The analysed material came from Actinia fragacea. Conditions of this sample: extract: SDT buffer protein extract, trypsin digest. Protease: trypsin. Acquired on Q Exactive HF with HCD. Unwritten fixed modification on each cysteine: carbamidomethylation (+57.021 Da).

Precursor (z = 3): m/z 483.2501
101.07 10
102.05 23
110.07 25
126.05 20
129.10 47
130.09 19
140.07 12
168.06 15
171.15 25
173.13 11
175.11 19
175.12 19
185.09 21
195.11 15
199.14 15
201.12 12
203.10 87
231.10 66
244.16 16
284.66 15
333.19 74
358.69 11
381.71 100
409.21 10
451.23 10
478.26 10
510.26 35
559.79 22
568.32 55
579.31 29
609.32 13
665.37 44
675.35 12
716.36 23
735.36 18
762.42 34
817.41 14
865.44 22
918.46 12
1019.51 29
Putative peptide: TEVVTTTHTTTTR
Confidence: 99%
Competing matches: none in contention
Mods: none
Molecular formula: C59H102N18O24
Monoisotopic mass: 1446.7314 Da
Error: -2.0 ppm
Share of listed intensity explained: 40%
Cleavages seen: 9 of 12
Source protein: Band 4.1-like protein 1 (LOC116288924, A0A6P8HGD4)
Protein positions: 864-876
Observed mass: 1446.728 Da
Stretches of unproven order: T1-E2
Matched peaks:
101.07 10 unassigned
102.05 23 E immonium
110.07 25 H immonium
126.05 20 unassigned
129.10 47 unassigned
130.09 19 unassigned
140.07 12 unassigned
168.06 15 unassigned
171.15 25 unassigned
173.13 11 unassigned
175.11 19 unassigned
175.12 19 y1
185.09 21 unassigned
195.11 15 unassigned
199.14 15 unassigned
201.12 12 unassigned
203.10 87 a2
231.10 66 b2
244.16 16 unassigned
284.66 15 unassigned
333.19 74 unassigned
358.69 11 y6^2
381.71 100 unassigned
409.21 10 y7^2
451.23 10 unassigned
478.26 10 y4
510.26 35 y9^2
559.79 22 y10^2
568.32 55 unassigned
579.31 29 y5
609.32 13 y11^2
665.37 44 unassigned
675.35 12 unassigned
716.36 23 y6
735.36 18 unassigned
762.42 34 unassigned
817.41 14 y7
865.44 22 unassigned
918.46 12 y8
1019.51 29 y9